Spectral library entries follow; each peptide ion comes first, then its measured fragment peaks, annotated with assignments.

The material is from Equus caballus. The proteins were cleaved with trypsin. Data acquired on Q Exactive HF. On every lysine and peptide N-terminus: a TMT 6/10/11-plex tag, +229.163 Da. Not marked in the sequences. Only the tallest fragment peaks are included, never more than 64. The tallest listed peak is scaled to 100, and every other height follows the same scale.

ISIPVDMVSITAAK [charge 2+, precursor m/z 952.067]
110.072	5.6
169.133	3.9
173.150	5.4
176.159	5.4
188.160	4.4
229.166	3.7
230.170	91.2 cleaved tag
248.180	7.8
272.160	8.5
312.155	15.9 internal PVD
315.259	22.6 a(1)
317.202	9.1
343.254	36.8 b(1)
376.275	37.1 y(1)
400.276	3.5
402.291	7.1 a(2)
412.275	11.8 b(2)-H2O
430.286	100.0 b(2)
443.195	9.1 internal PVDM
447.312	20.1 y(2)
452.270	4.0
480.265	8.9
497.364	3.8
515.375	33.2 a(3)
518.350	17.8 y(3)
523.344	9.6
525.359	16.6 b(3)-H2O
542.264	7.0 internal PVDMV
543.370	55.9 b(3)
593.349	5.3
611.286	4.0
619.397	26.1 y(4)
629.296	4.2 internal PVDMVS
652.386	6.4
680.380	4.1
723.423	9.3
732.481	7.3 y(5)
739.491	4.6 b(5)
809.423	5.0
819.513	24.0 y(6)
836.508	4.8 b(6)-H2O
854.518	20.3 b(6)
918.581	6.6 y(7)
938.466	12.2
943.567	4.0
967.547	3.8 b(7)-H2O
985.559	7.3 b(7)
1049.622	13.0 y(8)
1069.507	11.0
1084.629	4.8 b(8)
1096.589	3.2
1164.651	7.0 y(9)
1171.657	5.6 b(9)
1182.591	6.7
1253.627	4.7
1312.664	5.6
1360.770	40.9 y(11)
1382.669	4.5
1560.888	6.0 y(13)
1561.888	6.6 y(13) 13C
1745.011	3.8
1746.012	7.4
1747.871	5.0
1749.861	3.8
Reliability: confident

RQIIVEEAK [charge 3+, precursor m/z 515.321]
158.092	9.6
175.119	17.2
176.159	11.0
188.159	10.3
193.640	11.2 b(1)(2+)
201.123	9.5
213.249	9.4
213.258	18.7
230.170	100.0 cleaved tag
232.140	17.5
243.671	29.9
257.668	46.1 b(2)(2+)
291.699	13.8
300.213	63.9
301.243	18.6
302.987	12.9
313.718	15.9
314.210	39.4 b(3)(2+)
329.238	29.3
356.755	95.2
370.261	11.8
370.752	47.4 b(4)(2+)
376.275	77.4 y(1)
386.271	9.1 b(1)
406.289	25.8
420.286	26.0 b(5)(2+)
428.306	19.8
447.312	87.1 y(2)
470.811	22.9
484.808	47.7 b(6)(2+)
487.307	13.5
493.604	10.6
497.303	43.3 b(2)-NH3
535.332	16.6
549.329	35.4 b(7)(2+)
556.365	8.9
558.342	12.3 y(3)-H2O
576.355	60.5 y(3)
582.391	10.6
599.418	12.3 a(3)
602.371	42.2
610.386	60.2 b(3)-NH3
627.413	19.4 b(3)
684.907	8.9
685.410	11.9
687.387	17.7 y(4)-H2O
693.420	24.0
693.919	60.4
701.392	8.9
701.439	14.4
705.397	80.4 y(4)
712.501	13.7 a(4)
723.470	37.1 b(4)-NH3
740.497	27.3 b(4)
804.466	51.1 y(5)
811.571	10.3 a(5)
839.568	11.9 b(5)
872.552	12.5
875.507	8.6
917.549	8.6 y(6)
940.614	11.0 a(6)
968.608	11.9 b(6)
1069.655	8.4 a(7)
1097.650	17.1 b(7)
Reliability: confident

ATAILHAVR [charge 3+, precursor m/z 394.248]
110.072	75.0 imm(H)
112.087	2.5 imm(R-NH3)
115.087	3.5
116.071	3.3
143.118	8.2 internal AV-CO
158.092	9.1 y(1)-NH3
166.061	3.2
171.113	5.7 internal AV
175.119	41.5 y(1)
181.108	7.2 internal HA-CO
209.103	21.2 internal HA
213.527	3.3
215.114	2.2
223.155	2.8 internal LH-CO
230.170	18.2 cleaved tag
234.124	3.0
237.168	4.7
241.645	33.9 y(4)(2+)
248.181	3.6
251.150	9.1 internal LH
257.161	3.8 y(2)-NH3
273.212	3.6 a(1)
274.187	9.9 y(2)
290.161	5.0
298.173	10.6
298.187	2.6 y(5)(2+)
301.207	11.8 b(1)
308.171	3.3 internal HAV
310.187	2.4
322.187	6.3 internal LHA
325.197	1.7
328.198	5.8 y(3)-NH3
343.254	2.7
345.224	47.8 y(3)
358.228	4.1
367.229	10.8
374.260	3.6 a(2)
376.275	8.4
384.244	4.9 b(2)-H2O
400.275	1.8
401.271	2.8
402.255	38.1 b(2)
429.266	6.6
442.322	5.4
444.293	2.0
445.297	21.9 a(3)
455.281	7.8 b(3)-H2O
465.256	7.4 y(4)-NH3
472.288	4.6
473.292	100.0 b(3)
473.328	14.2
480.313	1.9
482.283	47.5 y(4)
555.406	1.6
557.376	2.1
558.381	11.2 a(4)
586.376	40.6 b(4)
595.339	10.9
595.367	20.0 y(5)
628.412	1.8
629.414	4.1
631.421	3.2
699.460	9.0 b(5)
708.453	2.6 y(6)
Reliability: confident

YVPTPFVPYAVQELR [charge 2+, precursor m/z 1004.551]
110.072	4.6
120.081	5.1 imm(F)
171.113	4.2 internal AV
173.149	5.8
175.119	15.7 y(1)
176.159	5.8
197.128	4.7 internal VP
213.097	9.3
213.106	5.5
228.134	3.7 internal VQ
230.170	77.0 cleaved tag
245.128	6.7 internal PF
248.181	14.1
261.123	7.7 internal PY
288.203	13.7 y(2)
301.243	8.0
302.990	5.5
329.238	7.9
332.160	6.8 internal PYA
343.253	5.0
344.196	6.4 internal PFV
357.140	11.9
365.238	31.9 a(1)
376.275	14.1
389.181	3.7
392.230	4.8
392.249	4.7
393.233	100.0 b(1)
428.213	3.7 internal AVQE
431.228	5.3 y(7)-NH3(2+)
443.228	4.7 internal PTPF
464.306	29.0 a(2)
492.301	60.8 b(2)
523.343	11.2
594.380	4.8
598.861	10.9
662.407	4.7 a(4)
681.414	13.6
682.924	5.7
688.328	4.5 internal PYAVQE
690.401	9.5 b(4)
696.921	10.0
739.967	5.4
753.463	28.2
839.457	3.8
883.521	7.4
925.039	4.1
934.046	8.7
934.531	8.1 b(6)
958.499	6.9 y(8)-NH3
975.526	26.5 y(8)
1033.594	9.1 b(7)
1066.572	10.0
1074.588	4.3 y(9)
1196.709	4.2
1318.716	25.9 y(11)
1419.762	4.6 y(12)
1472.792	9.5
1499.793	3.9 y(13)-NH3
1516.814	98.2 y(13)
1615.885	12.7 y(14)
1778.950	6.3
1849.980	7.2
1850.985	9.8
Reliability: confident

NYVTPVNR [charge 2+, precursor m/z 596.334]
110.072	16.7
112.087	12.9 imm(R-NH3)
115.087	5.3
116.071	6.0
145.133	5.7
157.072	6.5
158.092	18.0 y(1)-NH3
169.133	12.9 internal PV-CO
173.149	6.0
175.119	100.0 y(1)
176.159	7.2
186.153	8.4
188.159	13.9
197.128	12.0 internal PV
212.876	5.7
212.885	17.9
230.170	92.5 cleaved tag
247.196	5.5
248.181	19.3
252.109	6.0
252.118	11.4
255.109	8.6
272.135	29.9 y(2)-NH3
273.212	7.4
301.207	6.5
311.171	9.9 internal PVN
316.218	16.2 a(1)
323.155	9.3
328.197	8.5
344.213	45.1 b(1)
345.195	12.3
354.199	10.0
376.275	8.3
416.237	7.4
451.229	7.3
458.263	15.3
468.256	30.5 y(4)-NH3
479.283	15.1 a(2)
485.283	22.4 y(4)
490.264	5.9
507.276	40.6 b(2)
537.334	10.8
542.304	5.3
549.817	12.2
569.304	10.4 y(5)-NH3
574.323	15.1
578.351	7.5 a(3)
586.331	11.4 y(5)
587.825	21.7 prec-NH3(2+)
606.345	46.0 b(3)
663.366	8.8
679.398	5.5 a(4)
685.400	20.7 y(6)
689.382	19.4 b(4)-H2O
707.392	64.5 b(4)
848.462	21.9 y(7)
903.516	11.2 b(6)
962.507	17.8
990.519	6.5
1016.520	7.1
1019.525	5.8
1033.543	45.8
1034.543	55.4
1036.553	39.0
Reliability: confident

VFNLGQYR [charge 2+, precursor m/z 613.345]
110.072	17.4
112.087	4.5 imm(R-NH3)
115.087	3.2
120.081	8.7 imm(F)
136.076	20.4 imm(Y)
158.092	10.9 y(1)-NH3
173.150	6.3
175.119	25.7 y(1)
175.156	4.1
176.159	7.3
183.149	3.6
186.153	4.2
188.159	7.2
206.092	3.9
229.166	6.0
230.170	100.0 cleaved tag
248.181	28.3
287.191	6.3
301.243	16.2 a(1)
303.223	10.9
313.207	4.7
321.155	10.0 y(2)-NH3
329.238	17.1 b(1)
330.214	3.2
331.217	39.7
338.181	7.2 y(2)
343.254	6.5
376.275	23.8
400.275	4.0
416.307	12.4
426.291	5.4
444.301	23.4
476.306	6.7 b(2)
489.209	3.9
499.344	3.9
508.811	3.5
523.263	4.3 y(4)
539.338	18.0
590.350	16.2 b(3)
598.412	3.2
626.334	3.5
675.437	3.6 a(4)
686.407	6.3 b(4)-NH3
703.434	5.8 b(4)
750.386	4.2 y(6)
760.454	11.2 b(5)
782.457	4.8
783.459	50.8
823.491	3.2
851.484	3.3
860.517	3.4 a(6)
888.511	6.1 b(6)
896.541	8.0
897.456	15.4 y(7)
996.526	6.4
997.591	3.5
1067.559	8.9
1068.555	17.8
1068.641	7.6
1069.641	10.3
1070.563	12.7
1071.563	12.7
1071.648	6.7
1072.636	3.7
Reliability: confident